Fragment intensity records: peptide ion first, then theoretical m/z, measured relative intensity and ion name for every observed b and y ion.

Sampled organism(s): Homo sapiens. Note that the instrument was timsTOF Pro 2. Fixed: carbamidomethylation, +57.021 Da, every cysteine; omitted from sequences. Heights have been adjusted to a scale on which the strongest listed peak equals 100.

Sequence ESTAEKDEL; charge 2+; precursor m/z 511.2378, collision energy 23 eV
704.346 : 100 (y6)
504.266 : 63 (y4)
633.309 : 60 (y5)
805.394 : 56 (y7)
518.209 : 41 (b5)
761.331 : 34 (b7)
389.167 : 30 (b4)
892.426 : 29 (y8)
376.171 : 29 (y3)
890.374 : 25 (b8)
318.130 : 22 (b3)

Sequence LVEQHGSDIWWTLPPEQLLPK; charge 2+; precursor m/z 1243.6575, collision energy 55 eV
921.540 : 100 (y8)
244.166 : 99 (y2)
866.400 : 99 (b8)
751.373 : 98 (b7)
357.250 : 76 (y3)
824.488 : 74 (y7)
1034.625 : 70 (y9)
1565.775 : 65 (b13)
598.392 : 64 (y5)
1135.672 : 54 (y10)
470.334 : 50 (y4)
1321.751 : 46 (y11)
979.484 : 42 (b9)
342.202 : 42 (b3)
607.320 : 40 (b5)
664.341 : 38 (b6)
470.261 : 37 (b4)
1165.564 : 27 (b10)
1662.828 : 22 (b14)
1452.691 : 19 (b12)
1351.643 : 7 (b11)

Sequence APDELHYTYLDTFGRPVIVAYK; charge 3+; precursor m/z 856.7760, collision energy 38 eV
413.167 : 100 (b4)
310.176 : 67 (y2)
821.454 : 57 (y14++)
526.251 : 53 (b5)
871.977 : 49 (y15++)
625.866 : 47 (y11++)
1022.039 : 46 (y17++)
1045.023 : 45 (b18++)
663.310 : 41 (b6)
480.282 : 39 (y4)
1078.581 : 39 (y18++)
1090.484 : 39 (b9)
890.420 : 38 (b15++)
381.213 : 37 (y3)
953.509 : 36 (y16++)
683.380 : 34 (y12++)
1200.615 : 31 (y20++)
1094.557 : 28 (b19++)
593.366 : 28 (y5)
826.373 : 28 (b7)
1130.076 : 23 (b20++)
945.588 : 15 (y8)
927.421 : 3 (b8)

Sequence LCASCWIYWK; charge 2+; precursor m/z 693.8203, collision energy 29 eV
496.255 : 100 (y3)
333.192 : 71 (y2)
345.159 : 64 (b3)
778.301 : 61 (b6)
609.340 : 56 (y4)
274.122 : 53 (b2)
1113.519 : 48 (y8)
891.385 : 45 (b7)
1042.481 : 41 (y7)
592.222 : 37 (b5)
795.419 : 34 (y5)
955.449 : 27 (y6)
1273.549 : 27 (y9)

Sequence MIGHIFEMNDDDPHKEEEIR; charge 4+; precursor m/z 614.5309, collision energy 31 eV
675.331 : 100 (y5)
439.212 : 82 (b4)
691.813 : 80 (y11++)
552.296 : 72 (b5)
748.834 : 69 (y12++)
519.272 : 67 (y8++)
546.288 : 58 (y4)
828.407 : 55 (b7)
940.485 : 49 (y7)
417.246 : 42 (y3)
699.365 : 29 (b6)
803.426 : 28 (y6)
634.299 : 15 (y10++)
1037.537 : 13 (y8)
1152.564 : 7 (y9)

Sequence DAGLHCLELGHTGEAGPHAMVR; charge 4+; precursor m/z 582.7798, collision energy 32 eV
781.357 : 100 (b15++)
652.806 : 98 (b12++)
767.350 : 95 (b7)
384.203 : 93 (y7++)
405.228 : 76 (y3)
476.265 : 72 (y4)
512.753 : 64 (y10++)
357.177 : 57 (b4)
631.807 : 56 (y12++)
563.277 : 55 (y11++)
654.266 : 53 (b6)
716.859 : 53 (y14++)
355.692 : 53 (y6++)
710.377 : 52 (y6)
484.243 : 48 (y9++)
494.236 : 47 (b5)
307.166 : 42 (y5++)
660.317 : 39 (y13++)
745.838 : 34 (b14++)
896.393 : 33 (b8)
767.398 : 32 (y7)
809.868 : 31 (b16++)
837.923 : 28 (y16++)
419.721 : 27 (y8++)
613.324 : 26 (y5)
838.435 : 25 (y8)
1125.547 : 23 (y11)
1066.499 : 22 (b10)
967.478 : 22 (y9)
858.394 : 19 (b17++)
1024.499 : 17 (y10)
917.938 : 15 (y17++)
1009.477 : 14 (b9)
781.381 : 3 (y15++)

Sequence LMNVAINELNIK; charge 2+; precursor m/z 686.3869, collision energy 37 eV
487.324 : 100 (y4)
359.175 : 85 (b3)
730.409 : 83 (y6)
374.240 : 81 (y3)
843.493 : 79 (y7)
458.243 : 65 (b4)
914.531 : 59 (y8)
529.280 : 53 (b5)
616.366 : 41 (y5)
1258.682 : 21 (y11)
1127.642 : 19 (y10)
1013.599 : 5 (y9)

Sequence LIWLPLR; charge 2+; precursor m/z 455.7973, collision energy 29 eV
684.419 : 100 (y5)
227.175 : 64 (b2)
385.256 : 63 (y3)
797.503 : 63 (y6)
498.340 : 51 (y4)

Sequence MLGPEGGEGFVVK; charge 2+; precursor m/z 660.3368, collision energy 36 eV
792.425 : 100 (y8)
735.404 : 76 (y7)
1018.520 : 69 (y10)
245.132 : 60 (b2)
1075.542 : 56 (y11)
549.340 : 44 (y5)
678.382 : 37 (y6)
921.468 : 37 (y9)

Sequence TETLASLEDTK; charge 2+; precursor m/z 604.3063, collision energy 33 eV
763.383 : 100 (y7)
977.515 : 70 (y9)
332.145 : 60 (b3)
605.314 : 52 (y5)
692.346 : 49 (y6)
492.230 : 45 (y4)
1106.558 : 35 (y10)
876.467 : 33 (y8)
845.425 : 28 (b8)

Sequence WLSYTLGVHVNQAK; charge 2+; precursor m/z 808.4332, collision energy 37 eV
1156.615 : 100 (b10)
1229.664 : 93 (y11)
965.553 : 76 (y9)
920.488 : 70 (b8)
387.203 : 70 (b3)
821.419 : 64 (b7)
696.379 : 62 (y6)
300.171 : 62 (b2)
852.469 : 57 (y8)
795.447 : 41 (y7)
1066.600 : 40 (y10)
1316.696 : 29 (y12)
550.266 : 15 (b4)

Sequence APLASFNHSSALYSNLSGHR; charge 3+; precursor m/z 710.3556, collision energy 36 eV
523.773 : 100 (y9++)
282.181 : 99 (b3)
559.291 : 97 (y10++)
312.178 : 95 (y2)
924.443 : 91 (y17++)
888.924 : 89 (y16++)
925.453 : 87 (b9)
385.699 : 83 (y7++)
506.746 : 75 (b10++)
683.358 : 73 (y6)
353.218 : 70 (b4)
714.853 : 70 (y13++)
569.315 : 60 (y5)
1204.607 : 57 (y11)
980.985 : 55 (y18++)
701.362 : 54 (b7)
933.454 : 54 (y8)
1046.538 : 53 (y9)
1029.511 : 51 (y19++)
1291.639 : 50 (y12)
1117.575 : 37 (y10)
456.231 : 34 (y4)
770.390 : 34 (y7)
1012.485 : 33 (b10)
1083.522 : 32 (b11)
838.421 : 26 (b8)
1196.606 : 24 (b12)
780.876 : 24 (b15++)